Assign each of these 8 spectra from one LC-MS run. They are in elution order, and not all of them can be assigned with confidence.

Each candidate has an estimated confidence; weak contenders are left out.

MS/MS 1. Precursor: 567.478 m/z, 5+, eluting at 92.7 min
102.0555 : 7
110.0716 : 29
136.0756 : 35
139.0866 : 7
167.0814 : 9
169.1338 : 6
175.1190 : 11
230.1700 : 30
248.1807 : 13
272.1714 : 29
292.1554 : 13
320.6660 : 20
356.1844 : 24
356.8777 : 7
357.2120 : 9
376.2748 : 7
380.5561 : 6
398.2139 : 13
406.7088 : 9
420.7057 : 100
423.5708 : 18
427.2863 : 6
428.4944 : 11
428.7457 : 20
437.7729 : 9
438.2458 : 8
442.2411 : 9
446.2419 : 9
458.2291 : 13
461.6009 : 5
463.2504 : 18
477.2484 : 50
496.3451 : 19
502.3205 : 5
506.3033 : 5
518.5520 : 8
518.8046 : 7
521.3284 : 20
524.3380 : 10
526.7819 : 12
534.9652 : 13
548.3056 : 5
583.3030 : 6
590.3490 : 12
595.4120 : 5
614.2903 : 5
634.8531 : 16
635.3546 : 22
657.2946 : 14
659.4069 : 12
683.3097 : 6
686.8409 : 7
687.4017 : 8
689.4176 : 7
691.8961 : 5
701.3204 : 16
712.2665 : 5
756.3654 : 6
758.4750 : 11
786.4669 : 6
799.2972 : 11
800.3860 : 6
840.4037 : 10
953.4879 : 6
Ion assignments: 175.1190 -> y1+, 272.1714 -> y2+, 712.2665 -> y6+, 799.2972 -> y7+, 446.2419 -> b2+, 583.3030 -> b3+, 292.1554 -> b3++, 320.6660 -> b4++, 356.1844 -> b5++, 840.4037 -> b6+, 420.7057 -> b6++, 953.4879 -> b7+, 477.2484 -> b7++, 526.7819 -> b8++, 442.2411 -> y4-H3PO4+, 614.2903 -> y6-H3PO4+, 701.3204 -> y7-H3PO4+, 800.3860 -> y8-H3PO4+, 521.3284 -> internal-YK(+229.16), 102.0555 -> imm(E), 110.0716 -> imm(H), 136.0756 -> imm(Y), 230.1700 -> whole tag
Putative IDs:
* (+229.16)-TDHGAEIVYK(+229.16)S(+79.97)PVVSGDTS(+79.97)PR (likely)
* (+229.16)-TDHGAEIVY(+79.97)K(+229.16)SPVVSGDTS(+79.97)PR (long shot)
* (+229.16)-TDHGAEIVYK(+229.16)S(+79.97)PVVSGDT(+79.97)SPR (long shot)
The fragments leave the site open.

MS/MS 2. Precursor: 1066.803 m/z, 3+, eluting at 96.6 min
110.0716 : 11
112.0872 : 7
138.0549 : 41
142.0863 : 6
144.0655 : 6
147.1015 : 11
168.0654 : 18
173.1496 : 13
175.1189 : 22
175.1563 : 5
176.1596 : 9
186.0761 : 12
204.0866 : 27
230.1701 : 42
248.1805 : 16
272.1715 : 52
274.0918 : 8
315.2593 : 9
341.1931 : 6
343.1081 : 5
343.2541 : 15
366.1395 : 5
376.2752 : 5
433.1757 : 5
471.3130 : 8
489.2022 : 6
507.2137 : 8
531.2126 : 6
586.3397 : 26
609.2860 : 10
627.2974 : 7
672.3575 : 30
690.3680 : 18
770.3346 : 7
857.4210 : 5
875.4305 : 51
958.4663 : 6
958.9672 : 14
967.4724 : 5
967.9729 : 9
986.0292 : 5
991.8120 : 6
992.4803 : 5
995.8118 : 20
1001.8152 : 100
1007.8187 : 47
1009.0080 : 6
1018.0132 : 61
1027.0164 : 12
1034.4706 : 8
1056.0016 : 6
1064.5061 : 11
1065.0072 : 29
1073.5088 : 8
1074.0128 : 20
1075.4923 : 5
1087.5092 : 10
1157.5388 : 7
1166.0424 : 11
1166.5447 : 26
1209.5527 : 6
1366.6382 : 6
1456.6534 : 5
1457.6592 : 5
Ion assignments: 175.1189 -> y1+, 272.1715 -> y2+, 770.3346 -> y6+, 343.2541 -> b1+, 471.3130 -> b2+, 586.3397 -> b3+, 875.4305 -> b6+, 1087.5092 -> b8+, 341.1931 -> y3-H3PO4+, 672.3575 -> y6-H3PO4+, 857.4210 -> b6-H2O+, 1166.0424 -> b20-H3PO4++, 315.2593 -> a1+, 110.0716 -> imm(H), 112.0872 -> imm(R-NH3), 230.1701 -> whole tag, 1166.5447 -> b20-H3PO4++ M+1
Putative IDs:
* (+229.16)-LQDSSDPDTGSEEEVSSRLS(+79.97)PPHS(+79.97)PR (toss-up)
* (+229.16)-LQDSSDPDTGSEEEVSS(+79.97)RLSPPHS(+79.97)PR (long shot)
* (+229.16)-LQDSSDPDTGS(+79.97)EEEVSSRLSPPHS(+79.97)PR (long shot)
* (+229.16)-LQDSSDPDTGSEEEVS(+79.97)SRLSPPHS(+79.97)PR (long shot)
The fragments leave the site open.

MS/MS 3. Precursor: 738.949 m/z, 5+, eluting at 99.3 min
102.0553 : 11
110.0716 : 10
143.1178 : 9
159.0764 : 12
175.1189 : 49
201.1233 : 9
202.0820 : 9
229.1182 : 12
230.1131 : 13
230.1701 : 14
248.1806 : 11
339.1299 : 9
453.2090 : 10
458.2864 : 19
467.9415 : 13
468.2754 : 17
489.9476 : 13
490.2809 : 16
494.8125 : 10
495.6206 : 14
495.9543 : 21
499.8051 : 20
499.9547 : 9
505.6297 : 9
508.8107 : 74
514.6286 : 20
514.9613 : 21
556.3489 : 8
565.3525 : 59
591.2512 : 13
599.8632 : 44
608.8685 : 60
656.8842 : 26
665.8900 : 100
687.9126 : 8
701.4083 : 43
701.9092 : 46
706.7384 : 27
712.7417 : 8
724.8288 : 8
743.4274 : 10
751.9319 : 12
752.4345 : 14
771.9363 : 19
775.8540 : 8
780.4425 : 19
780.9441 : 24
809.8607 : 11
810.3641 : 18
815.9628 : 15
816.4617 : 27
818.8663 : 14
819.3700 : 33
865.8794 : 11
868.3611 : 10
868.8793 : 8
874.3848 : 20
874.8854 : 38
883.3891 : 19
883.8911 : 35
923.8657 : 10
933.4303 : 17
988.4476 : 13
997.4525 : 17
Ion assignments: 175.1189 -> y1+, 453.2090 -> y3+, 458.2864 -> b5++, 508.8107 -> b6++, 565.3525 -> b7++, 608.8685 -> b8++, 665.8900 -> b9++, 701.4083 -> b10++, 751.9319 -> b11++, 780.4425 -> b12++, 815.9628 -> b13++, 499.8051 -> b6-H2O++, 556.3489 -> b7-H2O++, 599.8632 -> b8-H2O++, 656.8842 -> b9-H2O++, 771.9363 -> b12-NH3++, 159.0764 -> internal-TG, 201.1233 -> internal-LS, 202.0820 -> internal-SN, 229.1182 -> internal-VE, 230.1131 -> internal-GAT, 102.0553 -> imm(E), 230.1701 -> whole tag, 701.9092 -> b10++ M+1, 752.4345 -> b11++ M+1, 780.9441 -> b12++ M+1, 816.4617 -> b13++ M+1
Putative IDs:
* (+229.16)-K(+229.16)AEGATLSNATGAVESTSQAGDRGSVS(+79.97)S(+79.97)YDR (long shot)
* (+229.16)-K(+229.16)AEGATLSNATGAVESTS(+79.97)QAGDRGSVSS(+79.97)YDR (long shot)
* (+229.16)-K(+229.16)AEGATLSNATGAVES(+79.97)TSQAGDRGSVSS(+79.97)YDR (long shot)
* (+229.16)-K(+229.16)AEGATLSNATGAVESTSQAGDRGS(+79.97)VSS(+79.97)YDR (long shot)
The fragments leave the site open.

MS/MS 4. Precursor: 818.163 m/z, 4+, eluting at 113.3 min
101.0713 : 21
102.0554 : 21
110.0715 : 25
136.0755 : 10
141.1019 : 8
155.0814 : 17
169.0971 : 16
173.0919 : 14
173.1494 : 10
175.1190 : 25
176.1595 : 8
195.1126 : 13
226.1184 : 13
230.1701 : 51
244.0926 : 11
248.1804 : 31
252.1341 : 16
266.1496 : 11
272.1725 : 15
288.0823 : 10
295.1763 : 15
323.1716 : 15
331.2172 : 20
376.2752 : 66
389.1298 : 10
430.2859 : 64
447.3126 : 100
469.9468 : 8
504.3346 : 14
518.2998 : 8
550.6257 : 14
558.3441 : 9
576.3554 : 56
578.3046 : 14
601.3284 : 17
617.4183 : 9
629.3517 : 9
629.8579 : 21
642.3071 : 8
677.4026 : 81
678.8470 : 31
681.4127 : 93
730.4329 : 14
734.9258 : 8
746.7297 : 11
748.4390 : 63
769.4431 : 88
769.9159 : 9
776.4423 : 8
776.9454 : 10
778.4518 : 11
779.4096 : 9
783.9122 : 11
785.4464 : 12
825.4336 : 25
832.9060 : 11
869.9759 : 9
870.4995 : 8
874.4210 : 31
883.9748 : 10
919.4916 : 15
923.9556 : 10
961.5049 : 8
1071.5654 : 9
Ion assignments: 376.2752 -> y1+, 447.3126 -> y2+, 576.3554 -> y3+, 677.4026 -> y4+, 748.4390 -> y5+, 331.2172 -> b1+, 430.2859 -> b2+, 832.9060 -> b13++, 558.3441 -> y3-H2O+, 730.4329 -> y5-H2O+, 681.4127 -> b5-H3PO4+, 678.8470 -> b11-H3PO4++, 783.9122 -> b13-H3PO4++, 874.4210 -> b14-H2O++, 883.9748 -> b15-H3PO4++, 923.9556 -> b15-H2O++, 919.4916 -> b16-H3PO4++, 141.1019 -> internal-PA-CO, 155.0814 -> internal-AT-H2O, 169.0971 -> internal-PA, 173.0919 -> internal-AT, 195.1126 -> internal-PP, 244.0926 -> internal-DQ, 101.0713 -> imm(Q), 102.0554 -> imm(E), 230.1701 -> whole tag
Putative IDs:
* (+229.16)-TVPAT(+79.97)PPRTGS(+79.97)PLTVATGNDQAATEAK(+229.16) (very likely)
* (+229.16)-TVPAT(+79.97)PPRT(+79.97)GSPLTVATGNDQAATEAK(+229.16) (long shot)
The fragments leave the site open.
Calculated monoisotopic mass: 3268.6147 Da | Order taken from the database: P3-L13, T14-A22

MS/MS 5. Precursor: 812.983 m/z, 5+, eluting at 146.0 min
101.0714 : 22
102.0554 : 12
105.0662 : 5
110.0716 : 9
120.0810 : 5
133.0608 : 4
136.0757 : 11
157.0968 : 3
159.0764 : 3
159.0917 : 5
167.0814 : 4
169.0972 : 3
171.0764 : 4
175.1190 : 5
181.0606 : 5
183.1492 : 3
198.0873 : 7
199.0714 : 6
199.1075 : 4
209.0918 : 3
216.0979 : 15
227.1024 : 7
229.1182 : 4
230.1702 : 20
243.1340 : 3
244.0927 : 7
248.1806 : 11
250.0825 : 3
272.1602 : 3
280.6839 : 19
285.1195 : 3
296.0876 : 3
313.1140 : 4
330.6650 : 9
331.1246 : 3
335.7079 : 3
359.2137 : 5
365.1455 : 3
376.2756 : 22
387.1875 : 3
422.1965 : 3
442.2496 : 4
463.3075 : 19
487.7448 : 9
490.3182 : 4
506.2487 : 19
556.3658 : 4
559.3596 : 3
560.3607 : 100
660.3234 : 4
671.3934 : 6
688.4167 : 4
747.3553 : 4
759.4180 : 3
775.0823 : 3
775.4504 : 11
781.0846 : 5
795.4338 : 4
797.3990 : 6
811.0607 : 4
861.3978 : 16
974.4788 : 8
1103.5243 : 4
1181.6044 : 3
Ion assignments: 376.2756 -> y1+, 463.3075 -> y2+, 560.3607 -> y3+, 280.6839 -> y3++, 688.4167 -> y4+, 775.4504 -> y5+, 359.2137 -> b1+, 506.2487 -> b2+, 660.3234 -> b4+, 747.3553 -> b5+, 861.3978 -> b6+, 974.4788 -> b7+, 1103.5243 -> b8+, 671.3934 -> y4-NH3+, 335.7079 -> y4-H2O++, 442.2496 -> b2-CH4SO+, 797.3990 -> b6-CH4SO+, 159.0764 -> internal-SA, 169.0972 -> internal-PA, 198.0873 -> internal-QS-H2O, 199.1075 -> internal-PE-CO, 209.0918 -> internal-PE-H2O, 216.0979 -> internal-QS, 227.1024 -> internal-PE, 229.1182 -> internal-EV, 243.1340 -> internal-IE, 244.0927 -> internal-DQ, 272.1602 -> internal-LSA, 313.1140 -> internal-DQS-H2O, 331.1246 -> internal-DQS, 387.1875 -> internal-SALD, 101.0714 -> imm(Q), 102.0554 -> imm(E), 230.1702 -> whole tag
Putative IDs:
* (+229.16)-EM(+15.99)PGSNIES(+79.97)S(+79.97)PEVEERPAVLSALDQSQSQPSK(+229.16) (long shot)
* (+229.16)-EM(+15.99)PGSNIESS(+79.97)PEVEERPAVLS(+79.97)ALDQSQSQPSK(+229.16) (long shot)
* (+229.16)-EM(+15.99)PGSNIESS(+79.97)PEVEERPAVLSALDQS(+79.97)QSQPSK(+229.16) (long shot)
* (+229.16)-EM(+15.99)PGSNIES(+79.97)SPEVEERPAVLS(+79.97)ALDQSQSQPSK(+229.16) (long shot)
The fragments leave the site open.

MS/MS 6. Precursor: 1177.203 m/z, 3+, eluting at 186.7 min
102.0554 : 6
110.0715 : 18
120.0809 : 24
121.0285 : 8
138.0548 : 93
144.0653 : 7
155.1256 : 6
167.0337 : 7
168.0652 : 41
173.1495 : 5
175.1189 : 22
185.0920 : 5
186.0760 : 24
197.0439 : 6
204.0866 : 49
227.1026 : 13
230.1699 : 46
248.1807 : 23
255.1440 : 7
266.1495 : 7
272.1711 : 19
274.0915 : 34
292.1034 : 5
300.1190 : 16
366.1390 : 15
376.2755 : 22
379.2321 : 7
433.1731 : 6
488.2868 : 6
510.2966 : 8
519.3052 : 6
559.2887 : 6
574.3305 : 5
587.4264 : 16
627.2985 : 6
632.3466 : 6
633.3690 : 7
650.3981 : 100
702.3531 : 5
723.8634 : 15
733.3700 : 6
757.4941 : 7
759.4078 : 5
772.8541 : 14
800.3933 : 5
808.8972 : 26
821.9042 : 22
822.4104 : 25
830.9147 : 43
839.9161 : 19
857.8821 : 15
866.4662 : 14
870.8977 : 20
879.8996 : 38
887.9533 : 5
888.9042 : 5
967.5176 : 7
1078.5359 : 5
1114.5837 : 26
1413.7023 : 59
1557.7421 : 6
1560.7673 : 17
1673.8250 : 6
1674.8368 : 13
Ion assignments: 175.1189 -> y1+, 272.1711 -> y2+, 650.3981 -> y6+, 866.4662 -> y8+, 967.5176 -> y9+, 1114.5837 -> y10+, 1413.7023 -> y13+, 1560.7673 -> y14+, 587.4264 -> b1+, 559.2887 -> b5++, 255.1440 -> y2-NH3+, 633.3690 -> y6-NH3+, 757.4941 -> b3-H3PO4+, 510.2966 -> b5-H3PO4++, 574.3305 -> b6-H3PO4++, 772.8541 -> b9-H3PO4++, 879.8996 -> b11-H3PO4++, 266.1495 -> internal-PPA, 300.1190 -> internal-PSD, 379.2321 -> internal-PPAL, 102.0554 -> imm(E), 120.0809 -> imm(F), 230.1699 -> whole tag
Putative IDs:
* (+229.16)-K(+229.16)TS(+79.97)FDQDS(+79.97)DVDIFPSDFTSEPPALPR (likely)
* (+229.16)-K(+229.16)T(+79.97)SFDQDS(+79.97)DVDIFPSDFTSEPPALPR (long shot)
The fragments leave the site open.

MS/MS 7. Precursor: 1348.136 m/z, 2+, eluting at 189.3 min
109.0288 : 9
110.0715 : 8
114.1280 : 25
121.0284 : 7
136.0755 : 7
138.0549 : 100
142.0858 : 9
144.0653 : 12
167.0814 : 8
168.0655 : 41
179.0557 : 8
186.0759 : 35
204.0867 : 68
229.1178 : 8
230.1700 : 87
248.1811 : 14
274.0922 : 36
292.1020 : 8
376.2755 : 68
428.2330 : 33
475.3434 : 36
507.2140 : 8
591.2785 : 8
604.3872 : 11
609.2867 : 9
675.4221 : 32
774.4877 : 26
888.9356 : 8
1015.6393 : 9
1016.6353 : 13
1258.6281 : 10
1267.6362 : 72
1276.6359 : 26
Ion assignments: 376.2755 -> y1+, 475.3434 -> y2+, 604.3872 -> y3+, 675.4221 -> y4+, 774.4877 -> y5+, 1015.6393 -> y7+, 428.2330 -> b2-CH4SO+, 136.0755 -> imm(Y), 230.1700 -> whole tag
Putative IDs:
* (+229.16)-M(+15.99)DS(+79.97)YEQEEDIDQIVAEVK(+229.16) (toss-up)
* (+229.16)-M(+15.99)DSY(+79.97)EQEEDIDQIVAEVK(+229.16) (long shot)
The fragments leave the site open.

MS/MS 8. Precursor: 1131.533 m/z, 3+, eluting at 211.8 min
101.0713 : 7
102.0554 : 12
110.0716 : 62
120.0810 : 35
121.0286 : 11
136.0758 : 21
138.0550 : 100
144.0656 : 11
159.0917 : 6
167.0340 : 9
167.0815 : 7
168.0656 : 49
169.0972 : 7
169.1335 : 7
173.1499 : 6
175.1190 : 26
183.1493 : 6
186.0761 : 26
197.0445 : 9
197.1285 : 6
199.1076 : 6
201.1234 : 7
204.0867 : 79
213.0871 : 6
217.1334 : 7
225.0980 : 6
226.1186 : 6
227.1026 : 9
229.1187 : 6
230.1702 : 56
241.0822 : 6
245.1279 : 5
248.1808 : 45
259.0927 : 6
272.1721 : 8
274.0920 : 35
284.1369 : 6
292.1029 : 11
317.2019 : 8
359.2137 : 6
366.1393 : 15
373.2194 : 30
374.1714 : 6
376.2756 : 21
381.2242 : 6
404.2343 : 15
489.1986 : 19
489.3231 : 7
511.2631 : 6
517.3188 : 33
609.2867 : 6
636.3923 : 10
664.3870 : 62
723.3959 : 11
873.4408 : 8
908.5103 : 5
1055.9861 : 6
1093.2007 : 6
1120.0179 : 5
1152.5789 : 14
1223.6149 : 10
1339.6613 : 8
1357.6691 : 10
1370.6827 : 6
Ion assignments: 175.1190 -> y1+, 373.2194 -> y3+, 317.2019 -> b1+, 404.2343 -> b2+, 517.3188 -> b3+, 664.3870 -> b4+, 908.5103 -> b6+, 1152.5789 -> b8+, 1223.6149 -> b9+, 1370.6827 -> b10+, 873.4408 -> y9-H3PO4+, 1357.6691 -> y14-H3PO4+, 489.3231 -> a3+, 636.3923 -> a4+, 374.1714 -> internal-PFE, 489.1986 -> internal-PFED, 101.0713 -> imm(Q), 102.0554 -> imm(E), 110.0716 -> imm(H), 120.0810 -> imm(F), 230.1702 -> whole tag
Putative IDs:
* (+229.16)-SSLFPFEDAFLDDSHGDQALSSGLSS(+79.97)PTR (toss-up)
* (+229.16)-SSLFPFEDAFLDDSHGDQALS(+79.97)SGLSSPTR (long shot)
* (+229.16)-SSLFPFEDAFLDDSHGDQALSS(+79.97)GLSSPTR (long shot)
* (+229.16)-SSLFPFEDAFLDDSHGDQALSSGLS(+79.97)SPTR (long shot)
The fragments leave the site open.

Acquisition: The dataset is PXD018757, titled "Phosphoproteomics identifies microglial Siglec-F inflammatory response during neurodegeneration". The sample was taken from Mus musculus. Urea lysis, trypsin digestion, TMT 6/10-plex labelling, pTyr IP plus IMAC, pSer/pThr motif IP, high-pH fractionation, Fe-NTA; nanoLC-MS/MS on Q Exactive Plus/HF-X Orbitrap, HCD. The sample: method: TMT labelled, phosphopeptide enrichment, LC-MS/MS. The proteins were cleaved with trypsin. Note that fragmentation was by HCD.